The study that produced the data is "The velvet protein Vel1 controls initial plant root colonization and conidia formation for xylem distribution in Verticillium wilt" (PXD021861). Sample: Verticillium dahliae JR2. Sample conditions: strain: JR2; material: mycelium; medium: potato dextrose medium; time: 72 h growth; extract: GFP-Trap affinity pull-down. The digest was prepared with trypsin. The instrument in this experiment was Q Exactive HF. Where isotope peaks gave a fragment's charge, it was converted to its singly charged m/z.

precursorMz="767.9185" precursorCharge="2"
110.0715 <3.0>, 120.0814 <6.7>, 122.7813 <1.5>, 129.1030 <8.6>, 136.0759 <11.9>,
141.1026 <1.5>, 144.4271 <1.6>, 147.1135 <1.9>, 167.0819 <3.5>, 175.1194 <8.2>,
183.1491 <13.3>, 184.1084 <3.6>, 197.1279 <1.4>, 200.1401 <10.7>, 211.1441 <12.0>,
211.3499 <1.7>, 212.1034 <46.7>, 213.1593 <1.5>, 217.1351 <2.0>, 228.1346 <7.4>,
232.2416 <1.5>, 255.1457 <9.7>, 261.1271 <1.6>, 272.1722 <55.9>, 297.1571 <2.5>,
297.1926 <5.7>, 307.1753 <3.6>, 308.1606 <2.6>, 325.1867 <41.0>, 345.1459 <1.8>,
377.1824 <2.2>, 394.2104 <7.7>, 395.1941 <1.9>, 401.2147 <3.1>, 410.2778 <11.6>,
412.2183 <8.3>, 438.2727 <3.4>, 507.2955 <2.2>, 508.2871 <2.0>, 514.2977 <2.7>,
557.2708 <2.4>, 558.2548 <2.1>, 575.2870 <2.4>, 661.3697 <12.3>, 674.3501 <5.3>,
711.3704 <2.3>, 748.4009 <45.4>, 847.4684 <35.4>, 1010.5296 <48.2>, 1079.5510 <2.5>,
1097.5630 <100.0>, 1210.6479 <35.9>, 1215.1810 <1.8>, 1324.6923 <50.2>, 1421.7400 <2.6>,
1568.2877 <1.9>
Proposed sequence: LPNLSYVSFIEPR, probability 99%
PTMs: none
Theoretical neutral mass: 1533.8191 Da
Mass error: +2.2 ppm
Explained intensity: 91%
Cleavages seen: 12 of 12
From protein: NADH:flavin oxidoreductase/NADH oxidase N-terminal domain-containing protein (BJF96_g9426, A0AA45AHJ8)
Residues: 287-299
Residues the ladder does not order: none
Ions assigned: 175.1194 [y1], 272.1722 [y2], 401.2147 [y3], 514.2977 [y4], 661.3697 [y5], 748.4009 [y6], 847.4684 [y7], 1010.5296 [y8], 1097.5630 [y9], 1210.6479 [y10], 1324.6923 [y11], 1421.7400 [y12], 711.3704 [y12++], 211.1441 [b2], 325.1867 [b3], 438.2727 [b4], 255.1457 [y2-NH3], 1079.5510 [y9-H2O], 307.1753 [b3-H2O], 308.1606 [b3-NH3], 507.2955 [b5-H2O], 183.1491 [a2], 297.1926 [a3], 410.2778 [a4], 184.1084 [PN-CO internal], 200.1401 [NL-CO internal], 212.1034 [PN internal], 228.1346 [NL internal], 412.2183 [PNLS internal], 575.2870 [PNLSY internal], 674.3501 [PNLSYV internal], 120.0814 [imm. F], 136.0759 [imm. Y]